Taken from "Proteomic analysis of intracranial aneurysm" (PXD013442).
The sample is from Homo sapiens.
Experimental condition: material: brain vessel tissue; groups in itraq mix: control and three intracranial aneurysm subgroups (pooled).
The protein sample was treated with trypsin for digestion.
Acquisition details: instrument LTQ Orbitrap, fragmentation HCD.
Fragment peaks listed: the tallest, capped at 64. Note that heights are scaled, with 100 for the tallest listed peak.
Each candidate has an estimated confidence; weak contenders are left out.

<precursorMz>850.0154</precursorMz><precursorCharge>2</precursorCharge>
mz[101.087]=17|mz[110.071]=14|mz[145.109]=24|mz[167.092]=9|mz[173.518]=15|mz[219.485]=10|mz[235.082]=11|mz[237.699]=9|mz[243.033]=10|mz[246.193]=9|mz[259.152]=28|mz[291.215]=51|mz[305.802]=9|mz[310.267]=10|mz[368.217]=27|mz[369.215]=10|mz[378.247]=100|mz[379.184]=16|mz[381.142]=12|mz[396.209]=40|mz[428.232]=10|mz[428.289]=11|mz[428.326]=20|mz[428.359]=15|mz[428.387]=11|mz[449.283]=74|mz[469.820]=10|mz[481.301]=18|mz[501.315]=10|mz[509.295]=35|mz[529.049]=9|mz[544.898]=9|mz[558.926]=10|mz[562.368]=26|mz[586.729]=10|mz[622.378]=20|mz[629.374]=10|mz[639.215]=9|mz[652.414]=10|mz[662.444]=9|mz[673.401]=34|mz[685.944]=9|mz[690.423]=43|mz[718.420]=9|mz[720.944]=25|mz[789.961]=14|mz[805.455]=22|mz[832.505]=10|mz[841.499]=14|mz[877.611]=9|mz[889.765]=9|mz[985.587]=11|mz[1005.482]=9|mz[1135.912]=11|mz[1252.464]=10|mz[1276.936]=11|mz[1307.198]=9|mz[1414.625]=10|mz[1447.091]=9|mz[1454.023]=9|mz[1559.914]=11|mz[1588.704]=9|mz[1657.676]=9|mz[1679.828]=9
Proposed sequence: (+144.10)-NHIIK(+144.10)DQLASK(+144.10) [firm]
Chemical formula: C67[13C]9H131N20[15N]3O20; Theoretical neutral mass: 1698.0154 Da; Matched intensity: 59%; Backbone bonds with an ion: 10 of 10; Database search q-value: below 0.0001; Protein match: Transforming growth factor-beta-induced protein ig-h3 (TGFBI, Q15582); Protein's organism: Homo sapiens; Precursor neutral mass: 1698.016 Da; Residues the ladder does not order: none
Identified fragments: Imm-H 110.071, tag ion 145.109, b(1)+ 259.152, y(1)+ 291.215, a(2)+ 368.217, y(2)+ 378.247, b(2)-NH3+ 379.184, b(2)+ 396.209, y(3)+ 449.283, a(3)+ 481.301, internal IK(+144.10)D 501.315, b(3)+ 509.295, y(4)+ 562.368, b(4)+ 622.378, internal IK(+144.10)DQ 629.374, y(9)++ 652.414, y(5)-NH3+ 673.401, y(5)+ 690.423, y(10)++ 720.944, y(6)+ 805.455, precursor-NH3++ 841.499